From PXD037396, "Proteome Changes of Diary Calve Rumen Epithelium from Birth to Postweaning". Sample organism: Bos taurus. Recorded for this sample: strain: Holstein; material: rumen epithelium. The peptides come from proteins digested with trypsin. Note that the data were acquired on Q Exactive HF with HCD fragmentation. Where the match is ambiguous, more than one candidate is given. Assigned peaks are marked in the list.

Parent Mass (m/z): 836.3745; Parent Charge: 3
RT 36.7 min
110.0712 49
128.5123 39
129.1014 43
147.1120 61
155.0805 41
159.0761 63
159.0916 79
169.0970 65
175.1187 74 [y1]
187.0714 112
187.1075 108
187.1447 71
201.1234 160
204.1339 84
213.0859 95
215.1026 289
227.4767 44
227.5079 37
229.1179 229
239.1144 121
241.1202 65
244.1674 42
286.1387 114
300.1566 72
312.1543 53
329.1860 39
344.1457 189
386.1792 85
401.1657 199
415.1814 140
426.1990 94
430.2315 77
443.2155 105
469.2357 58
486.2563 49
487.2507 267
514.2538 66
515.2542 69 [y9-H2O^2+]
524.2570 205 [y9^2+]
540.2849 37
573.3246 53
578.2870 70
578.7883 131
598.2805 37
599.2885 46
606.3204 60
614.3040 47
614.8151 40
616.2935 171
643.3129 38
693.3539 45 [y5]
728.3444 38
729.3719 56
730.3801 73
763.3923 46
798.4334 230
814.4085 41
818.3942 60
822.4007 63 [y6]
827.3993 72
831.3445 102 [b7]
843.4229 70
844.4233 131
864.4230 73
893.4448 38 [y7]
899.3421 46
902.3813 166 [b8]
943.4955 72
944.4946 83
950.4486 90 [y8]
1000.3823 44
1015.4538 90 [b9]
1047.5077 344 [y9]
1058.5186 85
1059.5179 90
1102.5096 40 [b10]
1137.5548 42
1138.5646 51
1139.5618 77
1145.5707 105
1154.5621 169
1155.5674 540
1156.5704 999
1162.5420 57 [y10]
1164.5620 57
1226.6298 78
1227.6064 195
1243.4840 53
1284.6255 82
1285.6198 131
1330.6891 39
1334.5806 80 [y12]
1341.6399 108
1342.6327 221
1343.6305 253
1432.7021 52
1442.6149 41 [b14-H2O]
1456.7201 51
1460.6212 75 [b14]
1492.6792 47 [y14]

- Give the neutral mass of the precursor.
  M = (m/z − 1.00728) × 3 = 2506.102 Da.

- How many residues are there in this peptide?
  The peptide is 23 residues long.

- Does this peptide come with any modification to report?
  No modifications to list.

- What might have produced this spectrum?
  {"EREEGTEALSAGDDPGAEEEFLR": 0.99}

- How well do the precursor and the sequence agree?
  Taking 836.3771 as the calculated m/z, the error equals -3.1 ppm.

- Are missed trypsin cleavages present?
  Number missed: 1, directly after R2.